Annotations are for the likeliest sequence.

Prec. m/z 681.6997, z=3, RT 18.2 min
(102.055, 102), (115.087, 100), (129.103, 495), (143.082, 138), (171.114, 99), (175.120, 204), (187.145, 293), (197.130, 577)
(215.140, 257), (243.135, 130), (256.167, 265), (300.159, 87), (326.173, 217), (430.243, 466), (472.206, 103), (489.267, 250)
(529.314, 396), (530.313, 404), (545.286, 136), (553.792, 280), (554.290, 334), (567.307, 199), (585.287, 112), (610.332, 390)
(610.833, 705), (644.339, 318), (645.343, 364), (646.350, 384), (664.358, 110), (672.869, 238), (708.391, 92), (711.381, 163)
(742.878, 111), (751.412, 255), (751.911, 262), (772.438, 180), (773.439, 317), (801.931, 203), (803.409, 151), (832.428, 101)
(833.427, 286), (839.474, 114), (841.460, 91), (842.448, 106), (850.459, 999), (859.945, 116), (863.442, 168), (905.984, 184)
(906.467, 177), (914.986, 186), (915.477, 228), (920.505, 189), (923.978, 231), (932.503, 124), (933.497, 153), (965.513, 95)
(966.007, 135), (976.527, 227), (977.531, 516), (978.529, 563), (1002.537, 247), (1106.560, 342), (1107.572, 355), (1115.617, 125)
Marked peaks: 102.055 Imm-E, 129.103 y1-H2O, 187.145 a2, 197.130 b2-H2O, 215.140 b2, 300.159 GEI internal, 326.173 b3-H2O, 472.206 PTSGE internal, 567.307 y15+++, 585.287 PTSGEI internal, 711.381 y6, 742.878 y13-NH3++, 751.412 y13++, 751.911 y13++ 13C, 801.931 y14++, 839.474 y7, 841.460 y15-H2O++, 850.459 y15++, 905.984 y16-H2O++, 906.467 y16-NH3++, 914.986 y16++, 965.513 y17++, 966.007 y17++ 13C, 1002.537 y8, 1115.617 y9
Rank 1: LTEPTSGEIIYKGQHLEK (almost certain, 99%)
Modifications: none; Monoisotopic mass: 2042.0684 Da; Precursor mass error: +4.3 ppm; Explained intensity: 36%; Bond coverage: 9 of 17; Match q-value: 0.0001; Protein: ABC transporter (DEACI_2835, A0A8S0WGT0); Position in protein: 81-98; Measured neutral mass: 2042.077 Da; Residues the ladder does not order: S6-I9, G13-K18
Another precursor seems to contribute: AALEGFKDVPGTR [z=2] - 143.082 b2, 175.120 y1, 256.167 b3, 430.243 y4, 529.314 y5, 644.339 y6, 772.438 y7, 832.428 b8, 976.527 y9

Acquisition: The material is from Acididesulfobacillus acetoxydans. Sample details: strain: DSM 29876; material: cells; medium: anoxic basal medium with glycerol and yeast extract; time: mid-exponential phase; treatment: nitrate as electron acceptor (20 mM nitrate). Proteins were subjected to digestion with trypsin. Acquired on Orbitrap Exploris 480 with HCD.